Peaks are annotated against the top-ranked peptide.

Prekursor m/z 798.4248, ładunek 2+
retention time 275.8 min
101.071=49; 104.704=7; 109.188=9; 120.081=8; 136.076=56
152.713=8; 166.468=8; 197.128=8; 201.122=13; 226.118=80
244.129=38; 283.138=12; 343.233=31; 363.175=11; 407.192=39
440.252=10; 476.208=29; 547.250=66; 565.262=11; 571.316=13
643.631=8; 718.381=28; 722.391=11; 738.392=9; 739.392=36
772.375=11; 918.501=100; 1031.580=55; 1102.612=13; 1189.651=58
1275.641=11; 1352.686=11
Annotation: 343.23 [y3 +PVK], 571.32 [y5 +NN], 718.38 [y6 +F], 918.50 [y8 +SL], 1031.58 [y9 +I], 1102.61 [y10 +A], 1189.65 [y11 +S], 244.13 [b2 +[+43.0058]-SL], 407.19 [b3 +Y], 565.26 [b5 +SA], 440.25 [y4-NH3], 226.12 [b2-H2O], 476.21 [b4-H2O], 547.25 [b5-H2O], 197.13 [int(PV)], 201.12 [int(IS)], 120.08 [immonium F], 136.08 [immonium Y]
Best candidate: [+43.0058]-SLYSAISLFNNPVK 99%
Modifications: carbamylation on the N-terminus
Formula: C73H114N18O22
Theoretical neutral mass: 1594.8355 Da
Error: -0.3 ppm
Explained intensity: 76%
Bond coverage: 8 of 13
Protein match: Asporin (ASPN, Q9BXN1)
Protein positions: 342-355
Species: Homo sapiens

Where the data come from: The sample is from Homo sapiens. Sample conditions: fraction: 10. Proteolysis was carried out with trypsin. Fragmentation was done with HCD.